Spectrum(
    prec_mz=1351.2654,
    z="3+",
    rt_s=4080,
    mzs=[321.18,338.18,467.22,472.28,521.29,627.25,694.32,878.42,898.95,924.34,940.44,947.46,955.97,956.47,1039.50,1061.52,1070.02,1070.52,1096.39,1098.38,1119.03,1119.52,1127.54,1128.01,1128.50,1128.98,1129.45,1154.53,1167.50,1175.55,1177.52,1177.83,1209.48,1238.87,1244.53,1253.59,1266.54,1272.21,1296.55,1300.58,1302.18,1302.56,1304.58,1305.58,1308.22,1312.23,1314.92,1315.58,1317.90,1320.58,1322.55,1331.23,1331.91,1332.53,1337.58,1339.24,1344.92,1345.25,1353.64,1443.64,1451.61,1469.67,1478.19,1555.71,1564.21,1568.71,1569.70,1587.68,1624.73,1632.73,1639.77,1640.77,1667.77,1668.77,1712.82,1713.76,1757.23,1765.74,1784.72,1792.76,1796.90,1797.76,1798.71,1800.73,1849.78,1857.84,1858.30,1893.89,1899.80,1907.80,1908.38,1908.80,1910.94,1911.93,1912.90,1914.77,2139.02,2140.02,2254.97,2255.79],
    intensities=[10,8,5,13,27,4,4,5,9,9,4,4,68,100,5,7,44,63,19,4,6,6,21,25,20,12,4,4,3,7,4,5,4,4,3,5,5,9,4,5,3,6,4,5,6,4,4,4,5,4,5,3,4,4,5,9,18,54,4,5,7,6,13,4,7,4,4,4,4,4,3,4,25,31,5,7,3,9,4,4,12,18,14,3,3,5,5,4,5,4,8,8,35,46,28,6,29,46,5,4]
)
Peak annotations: 321.18: y3 | 338.18: b3 | 467.22: b4 | 521.29: y5 | 627.25: b5 | 878.42: y8 | 924.34: b7 | 1061.52: y18-H2O++ | 1070.52: y18++ | 1096.39: b9 | 1119.03: y19-H2O++ | 1119.52: y19-NH3++ | 1167.50: y10 | 1209.48: b10 | 1296.55: b22-NH3++ | 1322.55: b11 | 1345.25: parent-H2O+++ | 1443.64: y12 | 1451.61: b12 | 1469.67: y25-H2O++ | 1555.71: y27-H2O++ | 1587.68: b26++ | 1624.73: y28-NH3++ | 1667.77: y14-NH3 | 1668.77: y14-NH3 13C | 1757.23: b29-H2O++ | 1800.73: b30-H2O++ | 1857.84: y31++ | 1899.80: y32-NH3++ | 1912.90: y16
Top hit: VHTEC(cam)C(cam)HGDLLEC(cam)ADDRADLAK(me3)YIC(cam)ENQDSISSK (35%); or something else (65%)
Precursor neutral mass: 4050.774 Da

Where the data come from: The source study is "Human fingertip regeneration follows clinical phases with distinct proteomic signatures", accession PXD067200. Species of origin: Homo sapiens. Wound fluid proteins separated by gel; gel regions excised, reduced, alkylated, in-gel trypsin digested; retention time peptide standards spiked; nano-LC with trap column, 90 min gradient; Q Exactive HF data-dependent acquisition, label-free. Conditions of this sample: material: wound fluid; clinical group: fingertip amputation wound; treatment: silicone finger cap. Enzymatic digestion was performed using trypsin. Instrument | Q Exactive HF.